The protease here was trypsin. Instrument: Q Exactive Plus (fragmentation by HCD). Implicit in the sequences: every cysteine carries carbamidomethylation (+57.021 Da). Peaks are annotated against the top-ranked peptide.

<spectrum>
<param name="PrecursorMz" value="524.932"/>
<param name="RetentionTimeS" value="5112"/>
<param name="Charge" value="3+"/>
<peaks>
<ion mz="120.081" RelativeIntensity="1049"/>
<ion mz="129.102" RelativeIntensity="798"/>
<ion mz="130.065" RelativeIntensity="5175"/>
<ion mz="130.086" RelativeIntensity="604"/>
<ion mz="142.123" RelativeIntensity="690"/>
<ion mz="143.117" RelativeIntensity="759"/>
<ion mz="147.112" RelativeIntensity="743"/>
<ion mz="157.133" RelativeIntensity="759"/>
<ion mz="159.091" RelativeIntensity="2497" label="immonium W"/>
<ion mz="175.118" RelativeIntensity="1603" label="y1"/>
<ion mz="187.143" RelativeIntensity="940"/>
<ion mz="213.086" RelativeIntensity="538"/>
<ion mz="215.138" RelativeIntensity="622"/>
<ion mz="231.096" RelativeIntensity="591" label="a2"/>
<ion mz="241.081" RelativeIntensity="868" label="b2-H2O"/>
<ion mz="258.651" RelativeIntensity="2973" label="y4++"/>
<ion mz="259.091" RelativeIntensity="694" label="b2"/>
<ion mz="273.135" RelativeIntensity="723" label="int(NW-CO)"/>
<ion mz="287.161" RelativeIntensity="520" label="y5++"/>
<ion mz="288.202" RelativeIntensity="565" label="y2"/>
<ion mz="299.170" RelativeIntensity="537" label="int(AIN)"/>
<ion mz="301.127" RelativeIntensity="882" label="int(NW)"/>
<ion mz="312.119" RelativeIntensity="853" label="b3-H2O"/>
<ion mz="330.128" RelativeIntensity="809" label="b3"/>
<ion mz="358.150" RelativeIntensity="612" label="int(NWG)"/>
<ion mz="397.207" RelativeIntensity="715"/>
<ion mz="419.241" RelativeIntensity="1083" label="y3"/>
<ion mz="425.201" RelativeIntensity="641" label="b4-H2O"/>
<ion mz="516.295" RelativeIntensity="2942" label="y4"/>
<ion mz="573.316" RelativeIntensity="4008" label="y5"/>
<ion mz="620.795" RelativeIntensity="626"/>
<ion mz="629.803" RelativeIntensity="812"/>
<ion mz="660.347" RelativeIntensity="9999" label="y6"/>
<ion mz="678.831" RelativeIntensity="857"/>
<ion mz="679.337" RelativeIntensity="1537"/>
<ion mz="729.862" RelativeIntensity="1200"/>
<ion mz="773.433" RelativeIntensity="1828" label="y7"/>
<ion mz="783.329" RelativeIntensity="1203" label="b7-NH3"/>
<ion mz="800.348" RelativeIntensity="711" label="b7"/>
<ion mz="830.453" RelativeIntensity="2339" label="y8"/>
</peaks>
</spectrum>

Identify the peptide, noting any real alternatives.
EEAINWGLSGPMLR
Confidence in the match: 99%

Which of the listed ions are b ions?
b2, b3 and b7.